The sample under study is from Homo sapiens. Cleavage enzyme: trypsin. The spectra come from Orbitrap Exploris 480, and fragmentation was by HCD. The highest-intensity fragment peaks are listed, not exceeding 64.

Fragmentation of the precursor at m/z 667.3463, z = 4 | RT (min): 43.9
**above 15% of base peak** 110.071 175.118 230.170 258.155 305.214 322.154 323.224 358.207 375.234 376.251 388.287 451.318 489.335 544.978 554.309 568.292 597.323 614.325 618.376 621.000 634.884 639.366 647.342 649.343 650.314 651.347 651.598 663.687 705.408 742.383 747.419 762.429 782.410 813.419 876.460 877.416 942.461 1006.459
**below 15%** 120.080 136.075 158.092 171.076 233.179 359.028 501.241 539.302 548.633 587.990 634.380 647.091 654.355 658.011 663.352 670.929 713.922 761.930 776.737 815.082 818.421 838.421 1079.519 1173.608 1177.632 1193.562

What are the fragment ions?
175.12	y1 +R
322.15	y2 +M[Oxidation]
877.42	y7
1006.46	y8 +E
376.25	b1 +[TMTpro]-A
489.34	b2 +L
618.38	b3 +E
747.42	b4 +E
876.46	b5 +E
705.41	b7^2 +TK[TMTpro]
762.43	b8^2 +N
554.31	b9^3 +H
597.32	b10^3 +E
621.00	b11^3 +A
663.69	b12^3 +Q
782.41	b15^3 +IQD
158.09	y1-NH3
258.16	y2-CH4SO
501.24	y4-CH4SO
614.33	y5-CH4SO
742.38	y6-CH4SO
813.42	y7-CH4SO
942.46	y8-CH4SO
1079.52	y9-CH4SO
1193.56	y10-CH4SO
651.35	precursor-CH4SO^4
110.07	imm. H
305.21	tag ion
651.60	precursor-CH4SO^4 M+1

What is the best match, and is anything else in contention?
[TMTpro]-ALEEETK[TMTpro]NHEAQIQDM[Oxidation]R
Assignment confidence: secure
Could also be: nothing close

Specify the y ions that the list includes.
y1, y2, y7 and y8.

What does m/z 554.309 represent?
The signal at m/z 554.309 is annotated b9^3: the first 9 residues (ALEEETKNH), charge 3+.

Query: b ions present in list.
b1, b2, b3, b4, b5, b7, b8, b9, b10, b11, b12 and b15.